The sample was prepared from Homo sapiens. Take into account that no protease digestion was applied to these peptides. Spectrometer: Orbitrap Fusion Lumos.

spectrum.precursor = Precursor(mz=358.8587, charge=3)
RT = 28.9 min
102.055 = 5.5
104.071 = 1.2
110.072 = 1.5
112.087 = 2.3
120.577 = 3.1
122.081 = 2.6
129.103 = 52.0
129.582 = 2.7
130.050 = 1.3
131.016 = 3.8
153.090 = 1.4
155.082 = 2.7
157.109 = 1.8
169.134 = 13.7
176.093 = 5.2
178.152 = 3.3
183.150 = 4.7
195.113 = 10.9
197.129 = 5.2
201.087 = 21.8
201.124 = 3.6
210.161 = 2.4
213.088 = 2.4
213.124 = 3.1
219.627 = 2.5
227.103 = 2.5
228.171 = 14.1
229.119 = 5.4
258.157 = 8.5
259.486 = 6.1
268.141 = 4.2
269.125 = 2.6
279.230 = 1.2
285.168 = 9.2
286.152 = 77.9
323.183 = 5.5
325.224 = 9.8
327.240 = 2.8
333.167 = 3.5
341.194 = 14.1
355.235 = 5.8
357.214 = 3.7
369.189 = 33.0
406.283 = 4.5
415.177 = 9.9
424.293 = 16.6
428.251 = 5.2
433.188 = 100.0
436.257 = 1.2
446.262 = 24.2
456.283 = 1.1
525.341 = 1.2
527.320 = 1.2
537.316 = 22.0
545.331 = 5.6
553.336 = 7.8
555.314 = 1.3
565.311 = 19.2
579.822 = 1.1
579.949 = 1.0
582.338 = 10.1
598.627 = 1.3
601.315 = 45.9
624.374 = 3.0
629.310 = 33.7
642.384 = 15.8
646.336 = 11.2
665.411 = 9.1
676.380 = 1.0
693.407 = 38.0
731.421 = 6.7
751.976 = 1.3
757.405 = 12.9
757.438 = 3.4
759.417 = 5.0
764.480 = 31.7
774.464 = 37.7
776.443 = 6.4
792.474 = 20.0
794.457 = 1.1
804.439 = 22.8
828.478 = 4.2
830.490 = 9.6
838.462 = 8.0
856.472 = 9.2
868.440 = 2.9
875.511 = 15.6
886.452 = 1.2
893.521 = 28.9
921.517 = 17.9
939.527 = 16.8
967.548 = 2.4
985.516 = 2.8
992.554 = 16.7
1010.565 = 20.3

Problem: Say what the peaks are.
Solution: {"446.262": "y4", "545.331": "y5 +V", "642.384": "y6 +P", "286.152": "b2 +RE", "433.188": "b3 +M(+15.99)", "629.310": "b5 +PV", "757.405": "b6 +K", "856.472": "b7 +V", "985.516": "b8 +E", "201.087": "y2-H2O", "428.251": "y4-H2O", "527.320": "y5-H2O", "624.374": "y6-H2O", "268.141": "b2-H2O", "269.125": "b2-NH3", "369.189": "b3-CH4SO", "415.177": "b3-H2O", "565.311": "b5-CH4SO", "693.407": "b6-CH4SO", "792.474": "b7-CH4SO", "838.462": "b7-H2O", "921.517": "b8-CH4SO", "258.157": "a2", "601.315": "a5", "828.478": "a7", "325.224": "internal-PVK", "327.240": "internal-VKV", "357.214": "internal-KVE", "424.293": "internal-PVKV", "456.283": "internal-VKVE", "553.336": "internal-PVKVE", "102.055": "imm(E)", "112.087": "imm(R-NH3)"}

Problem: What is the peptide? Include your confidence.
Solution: REM(+15.99)PVKVEA
Match confidence: 99%
Also possible: -

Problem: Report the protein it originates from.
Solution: Importin-7 (IPO7, O95373), residues 509 to 517.